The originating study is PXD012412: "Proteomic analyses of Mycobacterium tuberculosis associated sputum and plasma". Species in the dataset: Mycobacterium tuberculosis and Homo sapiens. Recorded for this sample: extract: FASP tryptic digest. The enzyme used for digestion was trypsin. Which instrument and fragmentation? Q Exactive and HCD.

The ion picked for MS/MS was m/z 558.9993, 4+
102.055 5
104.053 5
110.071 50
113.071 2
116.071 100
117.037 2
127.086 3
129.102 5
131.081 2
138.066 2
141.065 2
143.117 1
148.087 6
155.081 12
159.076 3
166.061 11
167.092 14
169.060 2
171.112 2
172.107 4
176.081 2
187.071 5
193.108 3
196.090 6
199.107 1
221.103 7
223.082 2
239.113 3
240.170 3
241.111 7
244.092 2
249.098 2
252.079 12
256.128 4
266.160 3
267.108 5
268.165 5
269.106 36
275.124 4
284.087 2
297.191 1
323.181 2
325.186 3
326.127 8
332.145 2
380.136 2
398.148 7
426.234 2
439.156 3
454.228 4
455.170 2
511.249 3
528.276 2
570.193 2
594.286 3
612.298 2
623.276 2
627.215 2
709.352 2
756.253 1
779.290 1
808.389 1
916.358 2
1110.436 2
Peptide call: MHEGDEGPGH(cam)HHKPGLGEGTP (confidence 10%); or MHEGDEGPGHH(cam)HKPGLGEGTP (confidence 10%); or MHEGDEGPGHHH(cam)KPGLGEGTP (confidence 10%)
Same sequence; the site is what is uncertain.
Precursor neutral mass: 2231.968 Da
Peak annotations, taking the likeliest candidate: 102.055 imm. E; 104.053 imm. M; 110.071 imm. H; 116.071 y1; 127.086 int(GP-CO); 131.081 int(GT-CO); 141.065 int(GT-H2O); 143.117 int(GL-CO); 155.081 int(GP); 159.076 int(GT); 169.060 int(EG-H2O); 171.112 int(GL); 187.071 int(EG); 199.107 y2-H2O; 239.113 int(HE-CO); 241.111 a2; 244.092 int(GEG); 249.098 int(HE-H2O); 256.128 y3-H2O; 266.160 int(HK); 267.108 int(HE); 268.165 int(PGL); 269.106 b2; 275.124 int(HH); 325.186 int(PGLG); 332.145 int(H(cam)H); 380.136 b3-H2O; 398.148 b3; 439.156 int(HEGD); 454.228 int(PGLGE); 455.170 b4; 511.249 int(PGLGEG); 570.193 b5; 612.298 y7-H2O; 623.276 int(PGH(cam)HH); 709.352 y8-H2O; 756.253 b7